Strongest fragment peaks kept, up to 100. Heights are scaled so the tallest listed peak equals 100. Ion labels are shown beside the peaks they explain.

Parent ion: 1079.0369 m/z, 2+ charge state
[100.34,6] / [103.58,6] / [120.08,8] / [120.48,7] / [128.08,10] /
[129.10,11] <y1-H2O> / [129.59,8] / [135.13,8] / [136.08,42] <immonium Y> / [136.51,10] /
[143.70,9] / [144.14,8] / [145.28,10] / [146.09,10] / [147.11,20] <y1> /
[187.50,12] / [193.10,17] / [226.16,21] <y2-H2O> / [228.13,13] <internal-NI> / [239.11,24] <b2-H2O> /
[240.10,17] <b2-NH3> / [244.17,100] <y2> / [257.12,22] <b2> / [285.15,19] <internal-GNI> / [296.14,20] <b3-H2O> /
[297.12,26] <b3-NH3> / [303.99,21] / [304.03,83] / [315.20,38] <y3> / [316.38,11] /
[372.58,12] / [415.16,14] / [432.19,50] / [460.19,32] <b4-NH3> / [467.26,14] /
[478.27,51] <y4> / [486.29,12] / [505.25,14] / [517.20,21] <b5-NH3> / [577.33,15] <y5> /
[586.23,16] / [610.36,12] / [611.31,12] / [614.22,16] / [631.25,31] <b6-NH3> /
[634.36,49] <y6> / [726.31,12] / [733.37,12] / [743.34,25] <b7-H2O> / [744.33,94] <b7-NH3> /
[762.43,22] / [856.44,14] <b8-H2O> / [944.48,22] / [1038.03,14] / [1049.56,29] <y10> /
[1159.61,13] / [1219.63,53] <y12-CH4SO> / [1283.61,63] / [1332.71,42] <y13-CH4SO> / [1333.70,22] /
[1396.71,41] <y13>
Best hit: QQGYGNIISM(ox)SSIQGVYAPK (high, 99%)
Modifications: oxidation on M10; Chemical formula: C94H149N25O31S; Mass error: +0.9 ppm; Measured neutral mass: 2156.059 Da

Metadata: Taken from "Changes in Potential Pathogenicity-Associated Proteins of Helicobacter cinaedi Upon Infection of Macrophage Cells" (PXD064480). Species: Helicobacter cinaedi CCUG 18818 = ATCC BAA-847. Conditions of this sample: strain: ATCC BAA-847. Digestion of the proteins employed trypsin. Instrument for these spectra: Q Exactive HF.